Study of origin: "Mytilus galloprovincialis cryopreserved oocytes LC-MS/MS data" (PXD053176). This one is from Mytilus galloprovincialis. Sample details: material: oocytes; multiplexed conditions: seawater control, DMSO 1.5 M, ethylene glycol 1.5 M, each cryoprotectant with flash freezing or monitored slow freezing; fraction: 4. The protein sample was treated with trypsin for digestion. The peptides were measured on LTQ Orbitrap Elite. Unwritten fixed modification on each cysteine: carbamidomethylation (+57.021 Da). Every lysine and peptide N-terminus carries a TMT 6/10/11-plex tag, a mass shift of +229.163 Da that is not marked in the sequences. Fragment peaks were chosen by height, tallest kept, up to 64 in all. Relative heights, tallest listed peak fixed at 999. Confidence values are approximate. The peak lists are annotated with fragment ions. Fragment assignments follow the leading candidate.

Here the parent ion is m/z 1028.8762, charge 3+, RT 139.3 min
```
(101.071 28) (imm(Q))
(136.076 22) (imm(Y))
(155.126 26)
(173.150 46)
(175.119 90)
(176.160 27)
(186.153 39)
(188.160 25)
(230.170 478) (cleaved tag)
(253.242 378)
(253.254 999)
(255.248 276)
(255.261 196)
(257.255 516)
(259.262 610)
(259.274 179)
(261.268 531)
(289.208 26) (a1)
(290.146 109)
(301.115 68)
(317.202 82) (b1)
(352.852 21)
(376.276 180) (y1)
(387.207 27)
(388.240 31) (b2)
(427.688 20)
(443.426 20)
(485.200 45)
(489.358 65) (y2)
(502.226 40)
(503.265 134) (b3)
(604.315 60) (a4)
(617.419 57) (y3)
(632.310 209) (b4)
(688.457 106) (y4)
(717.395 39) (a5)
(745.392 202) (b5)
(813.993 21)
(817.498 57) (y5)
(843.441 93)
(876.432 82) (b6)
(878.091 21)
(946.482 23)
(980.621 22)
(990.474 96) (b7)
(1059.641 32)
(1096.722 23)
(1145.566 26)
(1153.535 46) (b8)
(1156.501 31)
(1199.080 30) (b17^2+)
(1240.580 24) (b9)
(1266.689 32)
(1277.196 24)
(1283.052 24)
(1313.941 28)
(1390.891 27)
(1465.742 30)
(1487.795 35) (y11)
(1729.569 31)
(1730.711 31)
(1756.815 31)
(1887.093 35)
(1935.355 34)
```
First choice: SADELMNYSKGEENQIEAQIK (confidence 0.99)
Modifications: only the fixed ones; Chemical formula: C124[13C]12H221N30[15N]3O45S; Matched intensity: 30%; Bonds covered: 15 of 20; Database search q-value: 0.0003; Species: Mytilus galloprovincialis